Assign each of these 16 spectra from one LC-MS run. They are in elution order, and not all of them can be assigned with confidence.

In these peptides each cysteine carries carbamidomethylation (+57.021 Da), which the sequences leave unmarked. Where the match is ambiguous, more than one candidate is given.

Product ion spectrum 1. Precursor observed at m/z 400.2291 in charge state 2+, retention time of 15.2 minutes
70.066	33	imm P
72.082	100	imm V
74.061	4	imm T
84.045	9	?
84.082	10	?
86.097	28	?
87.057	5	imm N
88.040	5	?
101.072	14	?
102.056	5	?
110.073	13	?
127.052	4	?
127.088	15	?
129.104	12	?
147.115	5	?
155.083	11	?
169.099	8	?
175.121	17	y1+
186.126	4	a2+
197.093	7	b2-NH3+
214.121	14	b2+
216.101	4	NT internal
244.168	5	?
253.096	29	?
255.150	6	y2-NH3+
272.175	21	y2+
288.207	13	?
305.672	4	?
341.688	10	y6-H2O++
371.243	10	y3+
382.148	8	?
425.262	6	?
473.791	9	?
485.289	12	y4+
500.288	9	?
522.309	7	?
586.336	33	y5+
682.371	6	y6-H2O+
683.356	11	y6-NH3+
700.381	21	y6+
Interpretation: VNTNVPR (very strong)
Precursor error: +11.1 ppm
Matched intensity: 58%
Neutral mass: 798.444 Da
Stretches of unproven order: none

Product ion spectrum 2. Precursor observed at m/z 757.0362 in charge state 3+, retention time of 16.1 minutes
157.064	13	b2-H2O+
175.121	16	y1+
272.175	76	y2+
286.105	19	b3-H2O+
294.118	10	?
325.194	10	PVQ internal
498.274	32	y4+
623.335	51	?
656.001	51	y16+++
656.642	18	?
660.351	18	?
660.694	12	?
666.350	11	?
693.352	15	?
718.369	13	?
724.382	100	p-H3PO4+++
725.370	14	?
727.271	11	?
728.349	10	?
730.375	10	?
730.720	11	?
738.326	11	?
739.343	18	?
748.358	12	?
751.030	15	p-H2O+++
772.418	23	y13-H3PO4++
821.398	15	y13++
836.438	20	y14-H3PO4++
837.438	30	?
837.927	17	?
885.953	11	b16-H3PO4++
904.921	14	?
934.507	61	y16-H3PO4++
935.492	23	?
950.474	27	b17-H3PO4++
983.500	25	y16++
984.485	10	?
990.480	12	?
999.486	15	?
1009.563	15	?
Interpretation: SSEPVQHEESIRKPS[Phospho]PEPR (moderate); SSEPVQHEES[Phospho]IRKPSPEPR (very weak)
Neutral mass: 2268.087 Da

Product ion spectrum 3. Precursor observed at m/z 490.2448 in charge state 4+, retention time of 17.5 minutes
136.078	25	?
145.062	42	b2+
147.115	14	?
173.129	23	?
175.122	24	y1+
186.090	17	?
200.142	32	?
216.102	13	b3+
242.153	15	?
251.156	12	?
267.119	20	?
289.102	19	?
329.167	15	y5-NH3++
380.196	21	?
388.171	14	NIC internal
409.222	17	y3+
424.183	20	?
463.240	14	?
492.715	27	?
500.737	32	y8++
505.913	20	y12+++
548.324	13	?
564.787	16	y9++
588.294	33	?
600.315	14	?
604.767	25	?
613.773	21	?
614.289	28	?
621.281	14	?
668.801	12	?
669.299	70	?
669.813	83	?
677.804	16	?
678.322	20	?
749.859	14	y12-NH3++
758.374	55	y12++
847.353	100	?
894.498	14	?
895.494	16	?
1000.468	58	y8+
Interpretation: SGANICQVKPNDQHFSR (strong)
Precursor error: +14.1 ppm
Matched intensity: 30%
Neutral mass: 1956.950 Da
Stretches of unproven order: S1-G2, N4-I5, C6-V8, P10-H14, F15-S16

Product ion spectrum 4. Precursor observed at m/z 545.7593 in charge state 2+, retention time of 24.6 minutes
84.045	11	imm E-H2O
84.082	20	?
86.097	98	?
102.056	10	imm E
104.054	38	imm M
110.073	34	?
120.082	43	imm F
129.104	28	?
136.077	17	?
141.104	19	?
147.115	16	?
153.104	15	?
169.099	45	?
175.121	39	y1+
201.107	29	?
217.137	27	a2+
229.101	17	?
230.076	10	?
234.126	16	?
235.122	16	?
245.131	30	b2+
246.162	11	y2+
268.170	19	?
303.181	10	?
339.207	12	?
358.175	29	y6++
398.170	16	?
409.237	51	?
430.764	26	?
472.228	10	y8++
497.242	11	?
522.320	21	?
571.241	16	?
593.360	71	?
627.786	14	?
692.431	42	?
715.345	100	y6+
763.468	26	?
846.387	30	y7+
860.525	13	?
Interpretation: FPMPNEEAR (weak)
Neutral mass: 1089.504 Da

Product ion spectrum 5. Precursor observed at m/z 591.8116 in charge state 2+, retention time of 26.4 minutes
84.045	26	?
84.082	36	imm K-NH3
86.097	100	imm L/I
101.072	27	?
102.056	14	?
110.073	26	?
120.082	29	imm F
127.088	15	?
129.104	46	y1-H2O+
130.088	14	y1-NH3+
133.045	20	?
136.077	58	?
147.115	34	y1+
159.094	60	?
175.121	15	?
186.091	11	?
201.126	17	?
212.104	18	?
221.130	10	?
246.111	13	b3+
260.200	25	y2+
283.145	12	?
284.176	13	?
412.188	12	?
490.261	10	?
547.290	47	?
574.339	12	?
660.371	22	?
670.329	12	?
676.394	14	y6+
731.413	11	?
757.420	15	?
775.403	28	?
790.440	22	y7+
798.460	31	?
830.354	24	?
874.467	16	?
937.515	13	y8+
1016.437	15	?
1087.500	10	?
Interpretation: SGTFNTTVDIK (very strong)
Precursor error: +13.4 ppm
Matched intensity: 36%
Neutral mass: 1181.609 Da
Stretches of unproven order: S1-T3, T6-D9

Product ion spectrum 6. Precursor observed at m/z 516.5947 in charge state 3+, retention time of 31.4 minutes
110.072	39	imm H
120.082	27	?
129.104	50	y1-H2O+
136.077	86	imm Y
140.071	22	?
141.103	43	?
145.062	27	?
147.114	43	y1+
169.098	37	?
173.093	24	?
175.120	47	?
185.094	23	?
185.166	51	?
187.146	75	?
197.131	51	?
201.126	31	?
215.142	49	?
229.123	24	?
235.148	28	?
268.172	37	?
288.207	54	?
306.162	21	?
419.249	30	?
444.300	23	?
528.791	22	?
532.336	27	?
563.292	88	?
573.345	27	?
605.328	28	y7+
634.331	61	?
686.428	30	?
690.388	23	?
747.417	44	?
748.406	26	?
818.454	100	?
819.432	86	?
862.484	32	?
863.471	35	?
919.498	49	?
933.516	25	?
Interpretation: ETPYMHALAAAASSK (weak)
Neutral mass: 1546.762 Da

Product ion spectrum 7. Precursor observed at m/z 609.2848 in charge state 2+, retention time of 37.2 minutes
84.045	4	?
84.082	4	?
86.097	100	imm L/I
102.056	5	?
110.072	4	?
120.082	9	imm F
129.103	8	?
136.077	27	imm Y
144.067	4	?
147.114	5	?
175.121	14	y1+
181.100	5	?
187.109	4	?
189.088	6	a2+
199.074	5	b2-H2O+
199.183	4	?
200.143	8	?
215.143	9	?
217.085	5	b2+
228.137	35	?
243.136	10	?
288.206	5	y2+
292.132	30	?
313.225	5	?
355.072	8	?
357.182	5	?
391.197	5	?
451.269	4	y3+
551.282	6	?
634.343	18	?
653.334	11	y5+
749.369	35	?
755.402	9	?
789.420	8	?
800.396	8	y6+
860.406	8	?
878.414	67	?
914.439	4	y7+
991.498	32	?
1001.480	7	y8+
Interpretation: DTSNFSDYIR (strong)
Precursor error: +15.6 ppm
Matched intensity: 37%
Neutral mass: 1216.555 Da
Stretches of unproven order: D1-T2, S6-D7

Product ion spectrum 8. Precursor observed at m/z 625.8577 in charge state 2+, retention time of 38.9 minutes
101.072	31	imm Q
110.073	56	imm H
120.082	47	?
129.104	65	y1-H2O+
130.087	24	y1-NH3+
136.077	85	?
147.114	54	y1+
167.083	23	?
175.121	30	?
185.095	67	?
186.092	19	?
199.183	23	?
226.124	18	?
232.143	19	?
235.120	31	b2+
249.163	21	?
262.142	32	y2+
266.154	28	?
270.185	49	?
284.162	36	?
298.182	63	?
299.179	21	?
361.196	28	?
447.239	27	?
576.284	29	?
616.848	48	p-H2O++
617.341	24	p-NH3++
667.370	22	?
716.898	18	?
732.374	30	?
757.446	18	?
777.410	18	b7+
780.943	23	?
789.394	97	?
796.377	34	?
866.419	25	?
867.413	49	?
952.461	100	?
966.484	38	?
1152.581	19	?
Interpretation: HPQMIAVLVDK (moderate)
Neutral mass: 1249.701 Da

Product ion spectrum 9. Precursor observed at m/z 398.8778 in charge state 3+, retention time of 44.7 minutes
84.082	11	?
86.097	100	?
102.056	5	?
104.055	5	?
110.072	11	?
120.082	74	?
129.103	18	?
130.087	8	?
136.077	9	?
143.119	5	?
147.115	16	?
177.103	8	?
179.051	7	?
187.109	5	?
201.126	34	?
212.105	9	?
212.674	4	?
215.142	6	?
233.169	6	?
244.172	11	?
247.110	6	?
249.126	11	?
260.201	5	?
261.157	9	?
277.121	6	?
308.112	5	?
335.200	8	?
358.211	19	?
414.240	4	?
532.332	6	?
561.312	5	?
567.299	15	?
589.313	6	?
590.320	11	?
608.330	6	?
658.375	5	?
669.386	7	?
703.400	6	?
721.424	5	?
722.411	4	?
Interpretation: not identified
Neutral mass: 1193.612 Da

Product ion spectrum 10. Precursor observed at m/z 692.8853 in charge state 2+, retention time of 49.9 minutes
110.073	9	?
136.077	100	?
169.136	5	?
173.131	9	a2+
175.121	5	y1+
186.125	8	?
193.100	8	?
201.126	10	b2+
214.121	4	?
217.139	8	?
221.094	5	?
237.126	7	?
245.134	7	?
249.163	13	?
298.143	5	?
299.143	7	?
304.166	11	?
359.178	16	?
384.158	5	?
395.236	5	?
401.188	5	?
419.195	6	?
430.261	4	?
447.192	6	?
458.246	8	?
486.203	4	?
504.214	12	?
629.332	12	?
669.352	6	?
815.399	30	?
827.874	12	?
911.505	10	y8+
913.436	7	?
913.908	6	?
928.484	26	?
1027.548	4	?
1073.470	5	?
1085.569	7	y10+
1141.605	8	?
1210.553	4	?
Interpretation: SIVSSPLNSPLDR (weak); PRGFARGLEPER (very weak)
Neutral mass: 1383.756 Da

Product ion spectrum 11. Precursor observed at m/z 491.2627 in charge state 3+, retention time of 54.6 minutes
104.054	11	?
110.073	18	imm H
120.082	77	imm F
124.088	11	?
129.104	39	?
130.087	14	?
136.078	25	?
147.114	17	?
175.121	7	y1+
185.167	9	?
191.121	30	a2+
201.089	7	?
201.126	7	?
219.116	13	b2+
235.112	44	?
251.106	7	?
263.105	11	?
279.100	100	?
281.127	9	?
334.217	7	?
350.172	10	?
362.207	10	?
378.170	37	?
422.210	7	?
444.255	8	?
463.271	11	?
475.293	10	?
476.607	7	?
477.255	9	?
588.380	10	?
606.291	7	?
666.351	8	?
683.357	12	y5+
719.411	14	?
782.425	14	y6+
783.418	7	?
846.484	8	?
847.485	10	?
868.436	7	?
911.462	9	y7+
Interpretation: AFLSAAEVEEHLR (moderate)
Neutral mass: 1470.766 Da

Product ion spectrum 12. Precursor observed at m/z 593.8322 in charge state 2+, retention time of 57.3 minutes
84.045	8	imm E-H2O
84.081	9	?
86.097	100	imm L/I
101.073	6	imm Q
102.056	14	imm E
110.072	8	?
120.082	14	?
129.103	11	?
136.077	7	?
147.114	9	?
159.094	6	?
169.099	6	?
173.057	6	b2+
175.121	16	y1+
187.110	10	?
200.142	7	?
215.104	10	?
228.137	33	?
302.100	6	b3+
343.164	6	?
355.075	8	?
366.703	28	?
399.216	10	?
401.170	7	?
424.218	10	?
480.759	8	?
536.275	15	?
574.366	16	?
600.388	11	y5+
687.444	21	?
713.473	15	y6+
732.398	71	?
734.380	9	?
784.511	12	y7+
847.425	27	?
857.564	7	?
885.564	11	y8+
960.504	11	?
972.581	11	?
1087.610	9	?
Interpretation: DGETALQLAIR (very strong)
Precursor error: +12.2 ppm
Matched intensity: 34%
Neutral mass: 1185.650 Da
Stretches of unproven order: D1-G2, Q7-I10

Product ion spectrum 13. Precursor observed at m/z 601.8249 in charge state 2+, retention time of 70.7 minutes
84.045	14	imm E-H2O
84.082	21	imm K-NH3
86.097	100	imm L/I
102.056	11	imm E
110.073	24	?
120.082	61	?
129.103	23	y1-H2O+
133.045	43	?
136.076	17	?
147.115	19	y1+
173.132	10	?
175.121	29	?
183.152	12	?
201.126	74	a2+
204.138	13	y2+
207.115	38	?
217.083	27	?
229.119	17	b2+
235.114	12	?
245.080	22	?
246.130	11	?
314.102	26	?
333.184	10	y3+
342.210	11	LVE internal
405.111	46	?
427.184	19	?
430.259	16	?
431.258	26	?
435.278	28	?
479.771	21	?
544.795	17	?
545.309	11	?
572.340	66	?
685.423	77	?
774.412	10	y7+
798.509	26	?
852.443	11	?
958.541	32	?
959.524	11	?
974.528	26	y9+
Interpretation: DISLDNLVEGK (moderate)
Neutral mass: 1201.635 Da

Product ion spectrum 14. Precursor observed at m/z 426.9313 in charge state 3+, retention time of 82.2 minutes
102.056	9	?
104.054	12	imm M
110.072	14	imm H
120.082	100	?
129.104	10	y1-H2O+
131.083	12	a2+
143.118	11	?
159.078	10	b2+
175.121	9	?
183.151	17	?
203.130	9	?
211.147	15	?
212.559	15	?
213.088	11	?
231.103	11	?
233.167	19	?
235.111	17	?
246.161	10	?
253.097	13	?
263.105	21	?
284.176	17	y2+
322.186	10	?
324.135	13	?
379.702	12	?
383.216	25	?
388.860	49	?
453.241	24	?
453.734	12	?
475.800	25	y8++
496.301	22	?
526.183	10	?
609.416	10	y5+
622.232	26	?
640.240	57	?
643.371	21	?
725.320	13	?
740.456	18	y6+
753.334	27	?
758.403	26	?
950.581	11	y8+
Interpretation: ASGLPLMVIIHK (strong)
Precursor error: +14.9 ppm
Matched intensity: 18%
Neutral mass: 1277.772 Da
Stretches of unproven order: A1-S2, G3-L4, P5-L6, V8-I10, H11-K12

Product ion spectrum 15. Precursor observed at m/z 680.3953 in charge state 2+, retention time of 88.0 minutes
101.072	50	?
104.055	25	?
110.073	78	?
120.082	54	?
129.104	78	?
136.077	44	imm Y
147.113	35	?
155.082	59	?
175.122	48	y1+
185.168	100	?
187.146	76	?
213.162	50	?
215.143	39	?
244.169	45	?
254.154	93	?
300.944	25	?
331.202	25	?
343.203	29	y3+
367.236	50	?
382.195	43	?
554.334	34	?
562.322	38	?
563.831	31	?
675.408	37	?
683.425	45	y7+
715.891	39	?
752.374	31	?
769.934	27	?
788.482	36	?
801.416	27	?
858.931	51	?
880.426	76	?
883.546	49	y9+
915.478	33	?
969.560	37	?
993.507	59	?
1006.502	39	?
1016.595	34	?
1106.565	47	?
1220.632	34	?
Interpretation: EYALSLGLAVAPR (weak)
Neutral mass: 1358.776 Da

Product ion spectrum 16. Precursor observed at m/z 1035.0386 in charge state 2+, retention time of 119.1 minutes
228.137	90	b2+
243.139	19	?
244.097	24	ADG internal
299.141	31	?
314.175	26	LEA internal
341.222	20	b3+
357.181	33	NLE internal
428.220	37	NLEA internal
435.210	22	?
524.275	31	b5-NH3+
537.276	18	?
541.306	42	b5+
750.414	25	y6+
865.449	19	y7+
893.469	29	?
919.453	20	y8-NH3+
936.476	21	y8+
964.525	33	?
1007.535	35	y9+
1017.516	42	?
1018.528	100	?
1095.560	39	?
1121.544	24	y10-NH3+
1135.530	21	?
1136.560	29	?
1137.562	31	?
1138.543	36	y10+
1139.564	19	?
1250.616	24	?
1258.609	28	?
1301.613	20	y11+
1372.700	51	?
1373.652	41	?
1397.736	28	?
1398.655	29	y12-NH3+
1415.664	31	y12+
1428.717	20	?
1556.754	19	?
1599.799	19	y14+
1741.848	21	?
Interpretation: LNLEAINYMAADGDFK[Carbamyl]IK (weak); LNLEAINYMAADGDFKIK[Carbamyl] (very weak)
Neutral mass: 2068.063 Da

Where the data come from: The sample derives from Homo sapiens. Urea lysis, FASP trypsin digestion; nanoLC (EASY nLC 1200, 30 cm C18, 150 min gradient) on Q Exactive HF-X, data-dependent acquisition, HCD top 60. Experimental condition: strain: HK-2; material: cells. Proteolysis: trypsin. The fragmentation method was HCD.